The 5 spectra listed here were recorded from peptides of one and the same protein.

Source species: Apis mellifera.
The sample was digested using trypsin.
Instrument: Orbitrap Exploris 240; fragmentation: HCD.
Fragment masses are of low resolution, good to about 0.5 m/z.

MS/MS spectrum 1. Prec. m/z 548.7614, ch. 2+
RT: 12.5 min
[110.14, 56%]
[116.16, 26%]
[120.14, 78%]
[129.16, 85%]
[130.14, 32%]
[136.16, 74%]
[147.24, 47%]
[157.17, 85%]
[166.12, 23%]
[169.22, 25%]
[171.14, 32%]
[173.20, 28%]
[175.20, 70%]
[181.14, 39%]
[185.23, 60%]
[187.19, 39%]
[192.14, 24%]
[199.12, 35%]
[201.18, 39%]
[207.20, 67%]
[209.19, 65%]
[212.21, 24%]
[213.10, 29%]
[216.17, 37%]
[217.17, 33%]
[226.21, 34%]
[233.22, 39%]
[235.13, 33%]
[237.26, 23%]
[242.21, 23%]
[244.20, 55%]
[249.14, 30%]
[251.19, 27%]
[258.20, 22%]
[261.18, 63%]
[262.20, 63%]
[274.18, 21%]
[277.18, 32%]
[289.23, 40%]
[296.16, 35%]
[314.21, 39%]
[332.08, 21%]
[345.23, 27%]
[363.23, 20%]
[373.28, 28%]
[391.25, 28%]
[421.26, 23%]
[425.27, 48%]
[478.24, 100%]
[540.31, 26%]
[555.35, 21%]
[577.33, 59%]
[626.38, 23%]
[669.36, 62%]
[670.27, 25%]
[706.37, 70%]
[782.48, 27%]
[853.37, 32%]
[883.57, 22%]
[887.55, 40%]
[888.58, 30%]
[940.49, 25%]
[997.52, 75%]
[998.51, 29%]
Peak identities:
120.14,F immonium
129.16,a2
147.24,y1
157.17,b2
216.17,a3
226.21,b3-H2O
244.20,b3
262.20,y2
289.23,y5++
363.23,a4
373.28,b4-H2O
391.25,y3 or b4
478.24,y4
577.33,y5
706.37,y6
853.37,y7
940.49,y8
997.52,y9
998.51,y9 M+1
Peptide: VGSFEVSEDK
Confidence in the match: high, 99%
Also possible: n/a

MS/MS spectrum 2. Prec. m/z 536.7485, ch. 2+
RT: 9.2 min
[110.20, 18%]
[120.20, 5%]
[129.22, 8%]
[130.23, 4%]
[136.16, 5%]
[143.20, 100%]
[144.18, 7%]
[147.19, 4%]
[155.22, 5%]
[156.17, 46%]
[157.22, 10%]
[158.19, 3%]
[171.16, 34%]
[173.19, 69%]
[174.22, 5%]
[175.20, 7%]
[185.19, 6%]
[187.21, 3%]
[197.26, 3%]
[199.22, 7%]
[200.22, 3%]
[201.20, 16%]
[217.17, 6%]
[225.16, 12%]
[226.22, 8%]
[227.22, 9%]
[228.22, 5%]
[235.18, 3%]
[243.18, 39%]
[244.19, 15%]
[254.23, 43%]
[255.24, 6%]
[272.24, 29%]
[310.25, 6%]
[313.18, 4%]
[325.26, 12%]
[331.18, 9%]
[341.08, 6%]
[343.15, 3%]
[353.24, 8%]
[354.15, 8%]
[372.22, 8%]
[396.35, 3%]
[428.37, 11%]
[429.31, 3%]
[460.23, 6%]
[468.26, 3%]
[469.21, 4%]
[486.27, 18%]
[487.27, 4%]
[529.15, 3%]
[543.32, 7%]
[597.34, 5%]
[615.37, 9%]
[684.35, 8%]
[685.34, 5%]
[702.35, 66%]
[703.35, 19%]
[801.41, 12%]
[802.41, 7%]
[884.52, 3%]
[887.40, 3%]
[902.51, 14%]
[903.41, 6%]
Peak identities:
110.20,H immonium
143.20,a2
156.17,y1
171.16,b2
225.16,y2-H2O
243.18,y2
254.23,b3-H2O
272.24,b3
353.24,b4-H2O
372.22,y3
468.26,y4-H2O
469.21,y4-NH3
486.27,y4
487.27,y4 M+1
597.34,y5-H2O
615.37,y5
684.35,b7-NH3 or y6-H2O
702.35,y6
703.35,y6 M+1
801.41,y7
802.41,y7 M+1
884.52,y8-H2O
902.51,y8
903.41,y8 M+1
Peptide: GITVSENESH
Confidence in the match: high, 99%
Also possible: n/a

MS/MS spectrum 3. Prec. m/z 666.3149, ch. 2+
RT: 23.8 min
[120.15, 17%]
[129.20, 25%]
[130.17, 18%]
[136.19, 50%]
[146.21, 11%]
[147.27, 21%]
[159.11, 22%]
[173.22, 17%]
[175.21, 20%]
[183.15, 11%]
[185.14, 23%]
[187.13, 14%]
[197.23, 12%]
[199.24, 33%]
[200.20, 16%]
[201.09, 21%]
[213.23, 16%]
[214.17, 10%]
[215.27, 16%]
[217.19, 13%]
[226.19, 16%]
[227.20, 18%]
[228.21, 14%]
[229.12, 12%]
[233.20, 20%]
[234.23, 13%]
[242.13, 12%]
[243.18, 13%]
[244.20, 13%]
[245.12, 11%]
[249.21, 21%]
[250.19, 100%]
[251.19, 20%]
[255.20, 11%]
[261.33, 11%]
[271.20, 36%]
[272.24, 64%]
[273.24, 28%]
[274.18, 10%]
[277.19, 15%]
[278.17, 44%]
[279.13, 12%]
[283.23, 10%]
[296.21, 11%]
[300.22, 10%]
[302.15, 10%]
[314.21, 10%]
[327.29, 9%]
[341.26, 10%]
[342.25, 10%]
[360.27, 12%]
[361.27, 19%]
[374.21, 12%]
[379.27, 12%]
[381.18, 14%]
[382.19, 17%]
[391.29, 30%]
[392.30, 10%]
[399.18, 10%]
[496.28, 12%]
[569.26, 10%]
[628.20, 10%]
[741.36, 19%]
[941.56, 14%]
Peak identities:
136.19,Y immonium
250.19,a2
271.20,y2
278.17,b2
374.21,b3-NH3
381.18,y3-H2O
382.19,y3-NH3
391.29,b3
392.30,b3 M+1
399.18,y3
496.28,y4-H2O
628.20,y5
741.36,y6
941.56,y8
Peptide: NYITVLNDQHD
Confidence in the match: high, 99%
Also possible: n/a

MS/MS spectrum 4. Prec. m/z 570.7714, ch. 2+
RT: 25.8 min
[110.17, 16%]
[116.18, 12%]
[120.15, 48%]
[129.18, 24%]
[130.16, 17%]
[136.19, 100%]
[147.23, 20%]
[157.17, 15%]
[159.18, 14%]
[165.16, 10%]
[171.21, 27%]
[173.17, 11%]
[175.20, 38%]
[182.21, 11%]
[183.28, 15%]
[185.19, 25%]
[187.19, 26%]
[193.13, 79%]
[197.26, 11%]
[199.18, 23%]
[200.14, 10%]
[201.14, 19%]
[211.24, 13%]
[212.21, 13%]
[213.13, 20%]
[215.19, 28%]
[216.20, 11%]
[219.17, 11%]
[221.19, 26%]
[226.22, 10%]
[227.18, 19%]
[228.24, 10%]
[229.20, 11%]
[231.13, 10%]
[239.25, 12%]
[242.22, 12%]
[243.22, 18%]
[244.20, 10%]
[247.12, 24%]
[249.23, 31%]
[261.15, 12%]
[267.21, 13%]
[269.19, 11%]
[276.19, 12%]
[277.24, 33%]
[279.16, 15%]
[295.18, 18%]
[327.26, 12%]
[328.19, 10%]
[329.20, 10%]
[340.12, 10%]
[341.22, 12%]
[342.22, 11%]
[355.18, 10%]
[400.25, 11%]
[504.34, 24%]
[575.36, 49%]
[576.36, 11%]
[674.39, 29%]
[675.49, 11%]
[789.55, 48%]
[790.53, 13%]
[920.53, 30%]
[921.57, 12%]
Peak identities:
136.19,Y immonium
157.17,y1-H2O
175.20,y1
193.13,a2
221.19,b2
400.25,y3-NH3
504.34,y4
575.36,y5
576.36,y5 M+1
674.39,y6
675.49,y6 M+1
789.55,y7
790.53,y7 M+1
920.53,y8
921.57,y8 M+1
Peptide: GYMDVASLER
Confidence in the match: high, 99%
Also possible: n/a

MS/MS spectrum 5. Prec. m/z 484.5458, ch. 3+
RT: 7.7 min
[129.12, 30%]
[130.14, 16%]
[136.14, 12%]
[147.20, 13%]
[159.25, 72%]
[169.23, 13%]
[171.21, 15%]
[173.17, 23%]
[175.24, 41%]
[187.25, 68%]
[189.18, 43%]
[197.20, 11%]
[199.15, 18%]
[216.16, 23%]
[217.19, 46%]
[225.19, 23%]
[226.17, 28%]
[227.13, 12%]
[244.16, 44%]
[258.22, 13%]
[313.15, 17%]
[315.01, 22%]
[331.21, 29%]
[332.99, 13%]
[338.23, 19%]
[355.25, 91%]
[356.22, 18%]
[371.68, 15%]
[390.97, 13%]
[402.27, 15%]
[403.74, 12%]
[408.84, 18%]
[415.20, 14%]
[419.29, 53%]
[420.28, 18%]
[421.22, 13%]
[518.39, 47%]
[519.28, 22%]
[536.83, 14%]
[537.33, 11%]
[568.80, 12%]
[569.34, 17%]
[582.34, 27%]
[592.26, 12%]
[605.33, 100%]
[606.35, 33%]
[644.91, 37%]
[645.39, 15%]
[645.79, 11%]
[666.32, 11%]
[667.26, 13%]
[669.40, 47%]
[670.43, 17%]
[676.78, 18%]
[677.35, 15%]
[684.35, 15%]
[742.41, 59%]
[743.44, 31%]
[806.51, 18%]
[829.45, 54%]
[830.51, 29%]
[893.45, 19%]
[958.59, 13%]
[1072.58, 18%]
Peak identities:
136.14,Y immonium
159.25,a2
169.23,b2-H2O
175.24,y1
187.25,b2
402.27,y3-NH3 or a4
403.74,y6++
419.29,y3
420.28,y3 M+1
568.80,y9++
582.34,y4
669.40,y5
670.43,y5 M+1
676.78,y11++
806.51,y6
893.45,y7
Peptide: VSENESHSYPM[Oxidation]R
Confidence in the match: high, 99%
Also possible: n/a

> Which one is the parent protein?
Larval-specific very high density lipoprotein precursor (726182, A0A7M6UWP8).